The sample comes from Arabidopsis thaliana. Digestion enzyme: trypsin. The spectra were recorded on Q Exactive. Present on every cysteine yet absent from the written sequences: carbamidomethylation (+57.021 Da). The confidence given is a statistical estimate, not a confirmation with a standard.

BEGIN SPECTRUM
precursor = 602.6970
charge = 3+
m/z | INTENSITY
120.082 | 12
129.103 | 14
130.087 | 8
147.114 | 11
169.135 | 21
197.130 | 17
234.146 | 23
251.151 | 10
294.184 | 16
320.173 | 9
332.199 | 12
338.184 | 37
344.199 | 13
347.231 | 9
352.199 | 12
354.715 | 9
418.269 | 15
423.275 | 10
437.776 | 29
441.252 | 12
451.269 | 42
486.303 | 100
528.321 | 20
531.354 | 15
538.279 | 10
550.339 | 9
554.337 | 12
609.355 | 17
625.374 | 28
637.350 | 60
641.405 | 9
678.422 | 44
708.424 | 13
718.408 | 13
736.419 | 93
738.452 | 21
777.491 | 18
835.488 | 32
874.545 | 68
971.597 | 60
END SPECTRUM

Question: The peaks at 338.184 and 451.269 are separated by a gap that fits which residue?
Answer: The peaks are 113.085 apart, matching leucine or isoleucine (L/I) with residue mass 113.084.

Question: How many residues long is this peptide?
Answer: Its length is 16 residues.

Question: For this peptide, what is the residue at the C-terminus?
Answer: Lysine (K)

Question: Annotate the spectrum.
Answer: y9²⁺ = 486.303, b6 = 736.419, y8 = 874.545, b5 = 637.350, y9 = 971.597, y6 = 678.422, b4 = 451.269, b3 = 338.184, b7 = 835.488, y8²⁺ = 437.776, int(PPVFLA) = 625.374, y2 = 234.146, int(VP-CO) = 169.135, int(PVFLA) = 528.321, y7 = 777.491, int(VP) = 197.130, a5 = 609.355, int(VPP) = 294.184, y4 = 418.269, y5 = 531.354, y1-H2O = 129.103, b6-H2O = 718.408, int(PVF) = 344.199, a6 = 708.424, int(FLA) = 332.199, int(PPVFL) = 554.337, int(PPVF) = 441.252, imm(F) = 120.082, int(THL) = 352.199, y1 = 147.114, int(THLW) = 538.279, int(HL) = 251.151, a4 = 423.275, y3 = 347.231, int(PVFLAL) = 641.405, b3-H2O = 320.173, y1-NH3 = 130.087

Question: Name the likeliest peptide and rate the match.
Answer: {"VTHLWVVPPVFLALSK": "very high"}

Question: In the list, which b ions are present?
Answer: b3, b4, b5, b6 and b7.